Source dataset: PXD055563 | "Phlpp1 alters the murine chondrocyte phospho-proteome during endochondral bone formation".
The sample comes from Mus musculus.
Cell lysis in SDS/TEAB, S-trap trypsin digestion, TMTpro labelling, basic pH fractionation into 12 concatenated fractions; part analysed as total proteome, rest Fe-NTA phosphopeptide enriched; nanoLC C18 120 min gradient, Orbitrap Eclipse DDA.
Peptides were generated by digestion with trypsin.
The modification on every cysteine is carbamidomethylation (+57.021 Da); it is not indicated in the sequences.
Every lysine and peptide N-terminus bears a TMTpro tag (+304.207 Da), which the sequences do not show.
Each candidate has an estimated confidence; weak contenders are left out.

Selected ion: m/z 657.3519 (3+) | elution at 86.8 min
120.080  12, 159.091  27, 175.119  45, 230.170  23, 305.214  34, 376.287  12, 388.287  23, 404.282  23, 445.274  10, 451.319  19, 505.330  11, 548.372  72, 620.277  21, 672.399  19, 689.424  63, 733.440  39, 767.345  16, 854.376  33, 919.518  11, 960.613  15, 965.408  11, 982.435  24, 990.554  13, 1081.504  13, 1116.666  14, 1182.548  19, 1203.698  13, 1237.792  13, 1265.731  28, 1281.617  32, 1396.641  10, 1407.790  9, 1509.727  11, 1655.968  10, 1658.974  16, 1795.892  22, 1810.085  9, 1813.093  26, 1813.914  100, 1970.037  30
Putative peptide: RLDVTVQSFGWSDR - very strong, 99%
Chemical formula: C81[13C]7H137N23[15N]2O26; Theoretical neutral mass: 1969.0342 Da; Precursor mass error: -0.2 ppm; Intensity explained: 49%
Ion assignments:
120.080  imm. F
159.091  imm. W
175.119  y1
305.214  tag ion
445.274  b5(2+)
620.277  y5
672.399  b3-17
689.424  b3
767.345  y6
854.376  y7
965.408  y8-17
982.435  y8
1081.504  y9
1116.666  b7
1182.548  y10
1203.698  b8
1281.617  y11
1396.641  y12
1407.790  b10
1509.727  y13
1970.037  precursor